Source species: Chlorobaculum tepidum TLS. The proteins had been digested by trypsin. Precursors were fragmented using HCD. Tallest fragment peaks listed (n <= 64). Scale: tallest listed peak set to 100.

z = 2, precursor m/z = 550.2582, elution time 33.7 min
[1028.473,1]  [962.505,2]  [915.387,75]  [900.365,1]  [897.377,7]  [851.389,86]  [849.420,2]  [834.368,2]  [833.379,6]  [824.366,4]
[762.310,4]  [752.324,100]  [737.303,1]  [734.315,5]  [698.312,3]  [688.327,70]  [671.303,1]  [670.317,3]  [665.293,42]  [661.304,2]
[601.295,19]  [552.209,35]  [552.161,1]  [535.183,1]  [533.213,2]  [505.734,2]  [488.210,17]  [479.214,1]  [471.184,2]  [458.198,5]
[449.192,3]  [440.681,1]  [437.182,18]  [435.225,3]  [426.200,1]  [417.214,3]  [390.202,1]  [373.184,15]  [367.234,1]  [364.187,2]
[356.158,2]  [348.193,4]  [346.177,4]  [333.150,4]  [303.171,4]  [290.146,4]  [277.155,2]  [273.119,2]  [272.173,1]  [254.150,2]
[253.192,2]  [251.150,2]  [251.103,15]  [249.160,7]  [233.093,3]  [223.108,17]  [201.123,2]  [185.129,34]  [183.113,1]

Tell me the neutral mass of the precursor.
1098.502 Da, the result of (m/z minus 1.00728) times 2.

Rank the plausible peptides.
ALYSLDM[+15.9949]DR - firm, 99%

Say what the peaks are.
* 183.113 = internal SL-18
* 185.129 = b2
* 201.123 = internal SL
* 223.108 = internal YS-28
* 233.093 = internal YS-18
* 249.160 = internal LY-28
* 251.103 = internal YS
* 273.119 = y2-17
* 277.155 = internal LY
* 290.146 = y2
* 333.150 = y5^2
* 346.177 = internal LYS-18
* 348.193 = b3
* 364.187 = internal LYS
* 373.184 = y3-64
* 417.214 = b4-18
* 426.200 = y7-64^2
* 435.225 = b4
* 437.182 = y3
* 449.192 = y7-18^2
* 458.198 = y7^2
* 479.214 = internal YSLD
* 488.210 = y4-64
* 505.734 = y8-18^2
* 535.183 = y4-17
* 552.209 = y4
* 601.295 = y5-64
* 665.293 = y5
* 688.327 = y6-64
* 734.315 = y6-18
* 752.324 = y6
* 851.389 = y7-64
* 897.377 = y7-18
* 915.387 = y7
* 1028.473 = y8

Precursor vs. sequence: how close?
Theoretical m/z = 550.2581, thus error = +0.3 ppm.

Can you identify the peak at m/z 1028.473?
The peak at m/z 1028.473 comes from y8, that is, the last 8 residues (LYSLDMDR), charge 1+.